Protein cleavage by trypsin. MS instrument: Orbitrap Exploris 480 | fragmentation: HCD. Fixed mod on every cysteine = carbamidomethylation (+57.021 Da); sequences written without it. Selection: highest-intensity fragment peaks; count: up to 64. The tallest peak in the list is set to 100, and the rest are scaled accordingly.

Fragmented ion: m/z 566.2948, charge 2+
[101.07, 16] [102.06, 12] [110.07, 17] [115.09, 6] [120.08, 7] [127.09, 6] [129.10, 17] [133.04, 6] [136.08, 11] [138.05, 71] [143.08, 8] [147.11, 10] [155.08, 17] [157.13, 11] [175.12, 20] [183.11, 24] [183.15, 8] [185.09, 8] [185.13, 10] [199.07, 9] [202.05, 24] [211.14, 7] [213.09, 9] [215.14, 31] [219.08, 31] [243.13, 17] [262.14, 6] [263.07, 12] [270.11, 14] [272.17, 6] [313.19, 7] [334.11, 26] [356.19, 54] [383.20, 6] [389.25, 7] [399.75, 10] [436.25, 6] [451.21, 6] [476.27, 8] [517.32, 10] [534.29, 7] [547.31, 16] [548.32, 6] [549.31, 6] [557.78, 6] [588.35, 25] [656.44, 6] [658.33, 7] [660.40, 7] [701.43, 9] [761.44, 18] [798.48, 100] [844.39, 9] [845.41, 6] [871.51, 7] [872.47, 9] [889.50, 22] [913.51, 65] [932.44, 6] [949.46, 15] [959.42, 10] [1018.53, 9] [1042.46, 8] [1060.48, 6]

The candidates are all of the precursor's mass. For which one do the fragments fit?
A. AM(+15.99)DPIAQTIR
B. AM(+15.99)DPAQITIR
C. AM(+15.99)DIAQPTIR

Answer A: AM(+15.99)DPIAQTIR.

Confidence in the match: 99%
Assigned peaks: immonium Q at 101.07, b2-CH4SO at 155.08, y1 at 175.12, b2 at 219.08, b3-CH4SO at 270.11, int. IAQ at 313.19, b3 at 334.11, y3 at 389.25, y7^2+ at 399.75, y4 at 517.32, p-CH4SO^2+ at 534.29, p-NH3^2+ at 557.78, y5 at 588.35, y6 at 701.43, y7 at 798.48, b8 at 844.39, y8 at 913.51